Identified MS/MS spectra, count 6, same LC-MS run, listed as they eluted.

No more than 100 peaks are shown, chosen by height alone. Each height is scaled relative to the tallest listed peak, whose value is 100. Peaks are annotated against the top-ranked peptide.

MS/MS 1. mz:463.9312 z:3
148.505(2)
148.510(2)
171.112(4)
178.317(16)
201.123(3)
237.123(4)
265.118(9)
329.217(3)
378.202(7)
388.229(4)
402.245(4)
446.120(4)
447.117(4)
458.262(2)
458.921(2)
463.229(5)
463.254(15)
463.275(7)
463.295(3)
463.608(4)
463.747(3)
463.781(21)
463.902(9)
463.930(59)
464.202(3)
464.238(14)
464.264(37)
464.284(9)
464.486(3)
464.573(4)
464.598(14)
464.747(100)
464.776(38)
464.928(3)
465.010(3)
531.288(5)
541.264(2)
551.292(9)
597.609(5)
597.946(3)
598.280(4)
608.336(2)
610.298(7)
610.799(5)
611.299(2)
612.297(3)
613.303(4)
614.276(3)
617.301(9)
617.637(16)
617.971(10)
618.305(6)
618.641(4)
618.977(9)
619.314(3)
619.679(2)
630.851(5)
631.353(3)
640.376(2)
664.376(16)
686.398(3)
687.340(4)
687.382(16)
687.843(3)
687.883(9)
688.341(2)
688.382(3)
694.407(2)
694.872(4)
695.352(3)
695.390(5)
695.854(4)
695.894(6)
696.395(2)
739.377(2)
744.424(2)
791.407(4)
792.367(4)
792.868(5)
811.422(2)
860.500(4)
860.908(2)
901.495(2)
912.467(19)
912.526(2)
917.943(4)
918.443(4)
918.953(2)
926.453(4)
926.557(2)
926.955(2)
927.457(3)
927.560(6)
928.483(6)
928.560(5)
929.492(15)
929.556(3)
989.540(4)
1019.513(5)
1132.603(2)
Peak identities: 402.245 [c3], 463.930 [p^3], 464.264 [p^3 iso1], 531.288 [c4], 608.336 [y10-18^2], 630.851 [c10^2], 631.353 [c10^2 iso1], 695.390 [p^2], 695.894 [p^2 iso1], 696.395 [p^2 iso2], 791.407 [c6], 860.500 [z7], 989.540 [z8], 1019.513 [c8], 1132.603 [c9]
Plausible peptides: {"RVEELM[Oxidation]VELKK": "90%"}
Modifications: oxidation on M6

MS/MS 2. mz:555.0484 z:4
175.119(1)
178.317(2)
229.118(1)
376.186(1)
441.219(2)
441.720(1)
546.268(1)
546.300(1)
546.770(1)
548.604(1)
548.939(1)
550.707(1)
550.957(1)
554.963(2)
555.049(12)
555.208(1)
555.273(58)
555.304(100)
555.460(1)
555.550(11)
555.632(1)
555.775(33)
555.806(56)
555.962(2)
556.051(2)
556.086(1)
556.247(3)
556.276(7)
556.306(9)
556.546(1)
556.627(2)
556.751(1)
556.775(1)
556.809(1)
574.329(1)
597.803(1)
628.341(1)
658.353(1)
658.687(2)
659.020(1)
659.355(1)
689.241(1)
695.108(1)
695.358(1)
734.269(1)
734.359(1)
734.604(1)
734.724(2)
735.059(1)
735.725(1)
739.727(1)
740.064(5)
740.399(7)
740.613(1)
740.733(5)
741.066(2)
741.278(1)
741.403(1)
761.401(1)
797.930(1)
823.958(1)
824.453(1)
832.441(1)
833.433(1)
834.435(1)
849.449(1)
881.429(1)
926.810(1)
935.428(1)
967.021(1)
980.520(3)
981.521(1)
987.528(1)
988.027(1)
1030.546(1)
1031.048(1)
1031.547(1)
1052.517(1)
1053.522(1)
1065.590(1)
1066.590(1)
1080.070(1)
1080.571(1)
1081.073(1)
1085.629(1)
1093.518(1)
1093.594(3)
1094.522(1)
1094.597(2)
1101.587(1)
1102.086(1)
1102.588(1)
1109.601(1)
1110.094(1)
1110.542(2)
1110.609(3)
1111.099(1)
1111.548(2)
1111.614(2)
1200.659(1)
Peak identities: 175.119 [y1], 229.118 [b2], 555.049 [p^4], 658.353 [z18^3], 658.687 [z18^3 iso1], 659.020 [z18^3 iso2], 659.355 [z18^3 iso3], 739.727 [p^3], 797.930 [c15^2], 823.958 [y15^2], 824.453 [y15^2 iso1], 834.435 [y7], 1030.546 [c19^2], 1031.048 [c19^2 iso1], 1031.547 [c19^2 iso2], 1200.659 [c11]
Plausible peptides: {"LDRGEAILSLDLSGHSLHQR": "99%"}
Modifications: none

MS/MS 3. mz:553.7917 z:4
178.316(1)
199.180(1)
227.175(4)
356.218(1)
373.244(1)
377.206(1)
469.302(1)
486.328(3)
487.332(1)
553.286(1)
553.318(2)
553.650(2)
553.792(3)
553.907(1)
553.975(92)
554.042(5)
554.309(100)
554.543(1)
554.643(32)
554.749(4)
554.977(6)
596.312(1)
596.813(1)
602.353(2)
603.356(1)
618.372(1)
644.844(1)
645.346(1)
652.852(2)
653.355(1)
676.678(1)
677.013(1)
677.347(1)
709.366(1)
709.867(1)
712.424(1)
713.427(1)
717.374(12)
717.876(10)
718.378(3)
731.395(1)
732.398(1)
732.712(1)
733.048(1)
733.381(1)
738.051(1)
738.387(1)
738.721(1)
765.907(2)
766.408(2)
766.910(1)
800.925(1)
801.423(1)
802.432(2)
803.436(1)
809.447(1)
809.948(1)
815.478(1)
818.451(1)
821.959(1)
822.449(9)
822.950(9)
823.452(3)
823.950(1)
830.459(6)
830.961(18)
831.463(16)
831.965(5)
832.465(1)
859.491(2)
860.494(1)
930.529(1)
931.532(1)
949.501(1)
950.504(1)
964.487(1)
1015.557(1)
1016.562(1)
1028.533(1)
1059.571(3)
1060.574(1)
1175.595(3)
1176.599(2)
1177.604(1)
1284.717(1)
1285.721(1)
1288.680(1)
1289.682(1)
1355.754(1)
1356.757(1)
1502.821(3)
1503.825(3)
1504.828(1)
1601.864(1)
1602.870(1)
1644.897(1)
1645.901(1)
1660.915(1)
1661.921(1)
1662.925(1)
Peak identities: 553.792 [p^4], 554.042 [p^4 iso1], 676.678 [y17^3], 677.013 [y17^3 iso1], 677.347 [y17^3 iso2], 738.051 [p^3], 738.387 [p^3 iso1], 738.721 [p^3 iso2]
Plausible peptides: {"ALGVTMFLPEEDRYSLSKR": "90%"}
Modifications: none
Probable co-eluting peptide: LIELEPFAEKPAFR (3+), giving 227.175 [b2], 356.218 [b3], 469.302 [b4], 618.372 [y5], 818.451 [y7]

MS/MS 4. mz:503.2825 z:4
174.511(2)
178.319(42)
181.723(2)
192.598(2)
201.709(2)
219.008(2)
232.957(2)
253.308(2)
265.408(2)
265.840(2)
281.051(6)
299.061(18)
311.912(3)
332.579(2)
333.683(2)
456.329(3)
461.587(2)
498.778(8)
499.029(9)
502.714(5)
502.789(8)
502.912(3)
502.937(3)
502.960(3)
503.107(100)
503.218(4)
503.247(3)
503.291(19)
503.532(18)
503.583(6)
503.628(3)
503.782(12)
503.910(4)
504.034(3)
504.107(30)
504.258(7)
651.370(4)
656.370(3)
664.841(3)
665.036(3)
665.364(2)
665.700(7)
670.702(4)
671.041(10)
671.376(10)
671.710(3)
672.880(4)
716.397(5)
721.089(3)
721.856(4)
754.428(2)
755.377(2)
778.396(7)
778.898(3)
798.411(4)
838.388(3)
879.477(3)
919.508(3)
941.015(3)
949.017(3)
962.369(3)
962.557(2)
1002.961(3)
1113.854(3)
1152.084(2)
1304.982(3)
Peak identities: 333.683 [b6^2], 456.329 [z4], 498.778 [p-18^4], 499.029 [p-17^4], 670.702 [p^3], 672.880 [y11^2], 716.397 [y12^2], 721.856 [c12^2], 778.396 [c13^2], 778.898 [c13^2 iso1], 798.411 [c7], 879.477 [z15^2], 941.015 [c16^2]
Plausible peptides: {"VHTQLSDEMIRDIVLLK": "90%"}
Modifications: none

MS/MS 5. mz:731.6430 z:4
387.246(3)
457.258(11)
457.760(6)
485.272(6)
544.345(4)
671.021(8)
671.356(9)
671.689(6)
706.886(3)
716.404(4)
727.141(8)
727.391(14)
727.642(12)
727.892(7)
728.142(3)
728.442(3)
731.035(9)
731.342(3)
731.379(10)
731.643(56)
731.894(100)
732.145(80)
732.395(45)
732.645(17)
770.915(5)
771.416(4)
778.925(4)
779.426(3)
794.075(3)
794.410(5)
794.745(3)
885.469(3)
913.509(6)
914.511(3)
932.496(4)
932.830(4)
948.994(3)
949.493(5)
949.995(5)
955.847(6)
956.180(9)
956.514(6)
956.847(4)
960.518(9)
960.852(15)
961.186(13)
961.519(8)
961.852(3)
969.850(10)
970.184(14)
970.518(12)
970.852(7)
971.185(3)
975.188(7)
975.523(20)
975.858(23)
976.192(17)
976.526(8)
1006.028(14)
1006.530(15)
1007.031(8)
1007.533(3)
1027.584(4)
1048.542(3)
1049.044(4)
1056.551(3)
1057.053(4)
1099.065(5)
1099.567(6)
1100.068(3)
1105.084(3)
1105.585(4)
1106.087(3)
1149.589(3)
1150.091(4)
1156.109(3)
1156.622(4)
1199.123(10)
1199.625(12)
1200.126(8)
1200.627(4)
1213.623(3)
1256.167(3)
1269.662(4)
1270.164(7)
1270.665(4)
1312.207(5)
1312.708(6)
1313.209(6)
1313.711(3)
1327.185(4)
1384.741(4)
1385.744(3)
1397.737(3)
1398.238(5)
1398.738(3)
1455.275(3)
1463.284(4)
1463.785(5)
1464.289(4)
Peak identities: 387.246 [c3], 457.258 [b8^2], 457.760 [b8^2 iso1], 544.345 [y5], 671.021 [y18^3], 671.356 [y18^3 iso1], 671.689 [y18^3 iso2], 706.886 [z13^2], 716.404 [c6], 727.141 [p-18^4], 727.391 [p-17^4], 727.642 [p-17^4 iso1], 727.892 [p-17^4 iso2], 728.142 [p-17^4 iso3], 728.442 [z7], 731.643 [p^4], 731.894 [p^4 iso1], 732.145 [p^4 iso2], 732.395 [p^4 iso3], 770.915 [z14^2], 771.416 [z14^2 iso1], 778.925 [y14^2], 779.426 [y14^2 iso1], 794.075 [b21^3], 794.410 [b21^3 iso1], 794.745 [b21^3 iso2], 913.509 [b8], 914.511 [b8 iso1], 948.994 [b16^2], 949.493 [z17^2], 949.995 [z17^2 iso1], 975.188 [p^3], 975.523 [p^3 iso1], 975.858 [p^3 iso2], 976.192 [p^3 iso3], 1006.028 [y18^2], 1006.530 [y18^2 iso1], 1007.031 [y18^2 iso2], 1007.533 [y18^2 iso3], 1027.584 [y10], 1048.542 [z19^2], 1049.044 [z19^2 iso1], 1056.551 [y19^2], 1057.053 [y19^2 iso1], 1099.065 [c19^2], 1099.567 [c19^2 iso1], 1100.068 [c19^2 iso2], 1105.084 [z20^2], 1105.585 [z20^2 iso1], 1106.087 [z20^2 iso2], 1149.589 [c20^2], 1150.091 [c20^2 iso1], 1199.123 [c21^2], 1199.625 [c21^2 iso1], 1200.126 [c21^2 iso2], 1200.627 [c21^2 iso3], 1269.662 [z23^2], 1270.164 [z23^2 iso1], 1270.665 [z23^2 iso2], 1312.207 [c23^2], 1312.708 [c23^2 iso1], 1313.209 [c23^2 iso2], 1313.711 [c23^2 iso3], 1384.741 [c12], 1385.744 [c12 iso1], 1397.737 [c25^2], 1398.238 [c25^2 iso1], 1398.738 [c25^2 iso2]
Plausible peptides: {"RVNLDTLTPEEVQSWKPGETVLLNGK": "99%"}
Modifications: none

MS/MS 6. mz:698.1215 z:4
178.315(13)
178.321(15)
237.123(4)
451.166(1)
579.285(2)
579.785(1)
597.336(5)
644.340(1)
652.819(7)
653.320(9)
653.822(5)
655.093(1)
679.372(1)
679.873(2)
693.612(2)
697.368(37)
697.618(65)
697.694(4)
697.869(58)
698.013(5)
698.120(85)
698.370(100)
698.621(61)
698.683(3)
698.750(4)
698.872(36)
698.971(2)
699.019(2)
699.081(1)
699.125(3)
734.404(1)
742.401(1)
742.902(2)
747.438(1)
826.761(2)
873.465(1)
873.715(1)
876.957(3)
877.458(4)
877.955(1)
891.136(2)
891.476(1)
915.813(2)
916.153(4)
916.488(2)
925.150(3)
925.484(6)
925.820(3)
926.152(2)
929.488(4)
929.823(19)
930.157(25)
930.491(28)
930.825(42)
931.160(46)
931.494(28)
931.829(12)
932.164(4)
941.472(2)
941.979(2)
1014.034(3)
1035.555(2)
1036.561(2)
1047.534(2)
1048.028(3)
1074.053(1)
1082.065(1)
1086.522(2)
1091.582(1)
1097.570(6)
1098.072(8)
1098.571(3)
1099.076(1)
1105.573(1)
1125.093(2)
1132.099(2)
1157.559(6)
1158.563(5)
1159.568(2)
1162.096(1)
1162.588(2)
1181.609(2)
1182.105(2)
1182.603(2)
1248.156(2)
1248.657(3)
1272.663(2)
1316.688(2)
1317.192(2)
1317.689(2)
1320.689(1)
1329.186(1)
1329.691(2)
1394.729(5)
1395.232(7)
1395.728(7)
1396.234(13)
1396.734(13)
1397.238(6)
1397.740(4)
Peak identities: 597.336 [c5], 679.372 [z13^2], 679.873 [z13^2 iso1], 693.612 [p-18^4], 698.120 [p^4], 698.370 [p^4 iso1], 698.621 [p^4 iso2], 698.872 [p^4 iso3], 826.761 [b23^3], 930.491 [p^3], 930.825 [p^3 iso1], 931.160 [p^3 iso2], 931.494 [p^3 iso3], 1074.053 [b19-17^2], 1097.570 [z20^2], 1098.072 [z20^2 iso1], 1098.571 [z20^2 iso2], 1099.076 [z20^2 iso3], 1105.573 [c9], 1162.096 [z21^2], 1162.588 [z21^2 iso1], 1248.156 [c23^2], 1248.657 [c23^2 iso1], 1316.688 [c24^2], 1317.192 [c24^2 iso1], 1317.689 [c24^2 iso2], 1395.232 [p^2], 1395.728 [p^2 iso1], 1396.234 [p^2 iso2], 1396.734 [p^2 iso3]
Plausible peptides: {"IISHEEIEHQISSILTGLYSLGGHR": "90%"}
Modifications: none

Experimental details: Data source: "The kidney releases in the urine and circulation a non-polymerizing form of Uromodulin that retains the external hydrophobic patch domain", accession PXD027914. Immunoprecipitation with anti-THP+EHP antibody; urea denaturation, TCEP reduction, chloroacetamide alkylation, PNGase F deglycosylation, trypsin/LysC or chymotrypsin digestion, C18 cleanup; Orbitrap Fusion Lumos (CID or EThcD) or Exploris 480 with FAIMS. Conditions of this sample: organism: Homo sapiens; method: Orbitrap Fusion Lumos, trypsin digest, EThcD. Proteins were digested with trypsin. Fragmentation | EThcD.